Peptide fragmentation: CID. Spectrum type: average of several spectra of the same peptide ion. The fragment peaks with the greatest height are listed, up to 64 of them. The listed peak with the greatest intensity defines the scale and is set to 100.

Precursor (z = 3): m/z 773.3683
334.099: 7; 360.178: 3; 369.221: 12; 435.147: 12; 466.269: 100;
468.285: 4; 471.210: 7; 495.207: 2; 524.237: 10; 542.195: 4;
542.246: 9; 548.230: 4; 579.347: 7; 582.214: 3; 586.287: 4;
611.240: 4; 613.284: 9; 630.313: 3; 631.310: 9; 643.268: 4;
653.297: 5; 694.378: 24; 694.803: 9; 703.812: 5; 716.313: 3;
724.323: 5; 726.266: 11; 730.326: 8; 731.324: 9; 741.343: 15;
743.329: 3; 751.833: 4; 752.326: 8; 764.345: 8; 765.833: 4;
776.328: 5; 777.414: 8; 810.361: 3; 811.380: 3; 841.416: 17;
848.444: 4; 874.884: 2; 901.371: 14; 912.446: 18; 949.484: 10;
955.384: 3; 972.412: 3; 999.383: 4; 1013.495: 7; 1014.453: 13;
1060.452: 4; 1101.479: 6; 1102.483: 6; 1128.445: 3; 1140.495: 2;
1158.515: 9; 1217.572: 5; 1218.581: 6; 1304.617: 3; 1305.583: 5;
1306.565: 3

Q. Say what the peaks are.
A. 466.27: y4, 694.38: y6, 912.45: y8, 841.42: y7, 741.34: b8, 901.37: b9, 1014.45: b10, 435.15: int TAM(ox)D, 369.22: y3, 524.24: b6-H2O, 949.48: y9-CH4SO, 542.25: b6, 613.28: b7, 1158.52: b12, 777.41: y7-CH4SO, 471.21: b5, 1013.50: y9, 334.10: int AM(ox)D, 579.35: y5, 1102.48: b11 iso1, 1218.58: y11 iso1, 1101.48: b11, 1305.58: b13, 724.32: b8-NH3, 1217.57: y11, 848.44: y8-CH4SO, 1304.62: y12, 1306.57: b13 iso1, 1140.50: b12-H2O

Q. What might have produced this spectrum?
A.
- VGEGQAAQC(cam)ISGFTAM(ox)DIPPPR (confidence 99%)

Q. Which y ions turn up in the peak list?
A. y3, y4, y5, y6, y7, y8, y9, y11 and y12.